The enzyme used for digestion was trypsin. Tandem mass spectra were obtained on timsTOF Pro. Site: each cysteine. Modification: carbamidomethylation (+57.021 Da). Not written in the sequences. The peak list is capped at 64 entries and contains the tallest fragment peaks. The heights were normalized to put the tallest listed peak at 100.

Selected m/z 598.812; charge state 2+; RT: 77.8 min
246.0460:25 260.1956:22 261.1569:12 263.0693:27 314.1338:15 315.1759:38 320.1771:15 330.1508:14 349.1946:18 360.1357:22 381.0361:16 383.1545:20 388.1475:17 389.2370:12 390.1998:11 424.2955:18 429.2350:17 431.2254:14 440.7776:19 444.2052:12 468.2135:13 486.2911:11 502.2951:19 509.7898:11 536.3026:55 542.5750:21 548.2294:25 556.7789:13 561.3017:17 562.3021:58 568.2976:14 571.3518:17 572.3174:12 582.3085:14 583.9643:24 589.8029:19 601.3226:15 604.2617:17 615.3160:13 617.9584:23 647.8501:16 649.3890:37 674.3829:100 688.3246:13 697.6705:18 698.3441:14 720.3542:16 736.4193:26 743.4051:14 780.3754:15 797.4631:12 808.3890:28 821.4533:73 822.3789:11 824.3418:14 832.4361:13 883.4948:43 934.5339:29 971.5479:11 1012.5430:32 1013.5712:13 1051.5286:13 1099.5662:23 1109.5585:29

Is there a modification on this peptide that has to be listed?
No, nothing to report.

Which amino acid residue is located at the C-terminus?
Lysine, i.e. K.

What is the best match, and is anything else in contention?
PSESFIFELK
Confidence: 0.99

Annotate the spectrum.
260.20 is y2; 314.13 is b3; 383.15 is b4-H2O; 389.24 is y3; 390.20 is int. IFE; 536.30 is y4; 548.23 is b5; 589.80 is parent-H2O++; 649.39 is y5; 808.39 is b7; 883.49 is y7; 1012.54 is y8; 1099.57 is y9

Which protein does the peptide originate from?
Alpha-amylase (BKM63_13930, A0A1J7BSD7), residues 614 to 623.

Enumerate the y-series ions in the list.
y2, y3, y4, y5, y7, y8 and y9.